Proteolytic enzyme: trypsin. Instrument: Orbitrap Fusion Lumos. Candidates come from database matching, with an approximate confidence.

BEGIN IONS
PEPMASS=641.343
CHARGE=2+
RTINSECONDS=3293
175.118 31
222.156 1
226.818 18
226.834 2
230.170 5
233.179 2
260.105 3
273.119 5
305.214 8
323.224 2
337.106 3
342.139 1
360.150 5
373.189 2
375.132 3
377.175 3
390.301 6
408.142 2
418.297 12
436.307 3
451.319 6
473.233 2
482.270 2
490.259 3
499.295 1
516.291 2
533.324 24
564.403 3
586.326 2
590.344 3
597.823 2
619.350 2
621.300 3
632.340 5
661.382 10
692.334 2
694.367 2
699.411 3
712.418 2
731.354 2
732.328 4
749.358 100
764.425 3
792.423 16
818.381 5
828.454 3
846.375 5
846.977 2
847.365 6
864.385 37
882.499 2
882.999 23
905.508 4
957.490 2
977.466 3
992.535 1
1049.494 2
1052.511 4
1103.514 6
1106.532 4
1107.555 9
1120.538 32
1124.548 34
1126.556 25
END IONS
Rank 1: [+304.2071]-LN[+0.9840]GAMISDR, high, 99%
Mods: a TMTpro tag on the N-terminus and deamidation on N2 | Molecular formula: C47[13C]7H93N13[15N]2O18S | Calculated mass: 1280.6719 Da | Share of listed intensity explained: 60% | From protein: Large ribosomal subunit assembly factor BipA (typA, Q6MRF0) | Position in protein: 485-493 | Protein's organism: Bdellovibrio bacteriovorus | Measured neutral mass: 1280.671 Da
What each peak is:
y1: 175.118
int(GAM): 260.105
y2-NH3: 273.119
tag ion: 305.214
y3-NH3: 360.150
int(GAMI): 373.189
int(N[+0.9840]GAM): 375.132
y3: 377.175
a1: 390.301
b1: 418.297
y4-NH3: 473.233
y4: 490.259
b2: 533.324
b3: 590.344
y5: 621.300
precursor-H2O 2+: 632.340
b4: 661.382
y6: 692.334
y7-H2O: 731.354
y7-NH3: 732.328
y7: 749.358
a5: 764.425
b5: 792.423
y8-H2O: 846.375
y8-NH3: 847.365
y8: 864.385
b6: 905.508
b7: 992.535
b8: 1107.555